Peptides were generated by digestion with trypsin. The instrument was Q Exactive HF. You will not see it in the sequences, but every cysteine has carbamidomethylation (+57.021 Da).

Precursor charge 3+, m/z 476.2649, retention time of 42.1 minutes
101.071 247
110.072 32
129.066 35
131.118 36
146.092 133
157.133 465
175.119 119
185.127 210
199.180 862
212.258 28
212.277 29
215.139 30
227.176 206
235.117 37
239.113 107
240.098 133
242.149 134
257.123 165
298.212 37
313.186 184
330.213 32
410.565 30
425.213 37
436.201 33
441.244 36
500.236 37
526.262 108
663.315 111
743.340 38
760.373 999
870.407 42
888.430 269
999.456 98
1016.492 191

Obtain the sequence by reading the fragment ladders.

The precursor sits at m/z 476.2649 with charge 3+, so the neutral mass is 1425.773 Da.

The y series is read from the C-terminus and starts from water plus a proton (19.018):
y1 175.119: +156.101 = R
y3 425.213: +250.094 = a mass that would fit S + Y
y4 526.262: +101.049 = T
y5 663.315: +137.053 = H
y6 760.373: +97.058 = P
y7 888.430: +128.057 = Q
y8 1016.492: +128.062 = Q
From the last y ion up to MH+: 410.29 = a gap (residues unknown)

b series, N-terminal end first, starting from the mass of a proton (1.007):
b2 227.176: +226.169 = tentatively L/I + L/I
b3 298.212: +71.036 = A

Given the precursor mass, the b ion at 298.212 and the y ion at 1016.492 break bonds that are 113.08 apart: L/I

Together the steps give (226.169 Da)ALQQPHT(250.094 Da)R, with each open stretch written as its mass. Each L may be isoleucine.

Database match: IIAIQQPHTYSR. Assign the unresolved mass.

II accounts for the 226.169 gap (calc. 226.168).
YS accounts for the 250.094 gap (calc. 250.095).
Whole peptide: calculated 1425.773 Da, measured 1425.773.

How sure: 0.99
Explained peaks: y6 760.373; a2 199.180; internal-IA-CO 157.133; y7 888.430; imm Q 101.071; internal-IA 185.127; b2 227.176; y8 1016.492; internal-AIQ 313.186; internal-QQ 257.123; internal-IQ 242.149; y1 175.119; y5 663.315; y4 526.262; internal-HT 239.113; y8-NH3 999.456; y6-NH3 743.340; y3 425.213; y8-NH3++ 500.236; b3 298.212; internal-PH 235.117; internal-AIQQ 441.244; y7-NH3++ 436.201; imm H 110.072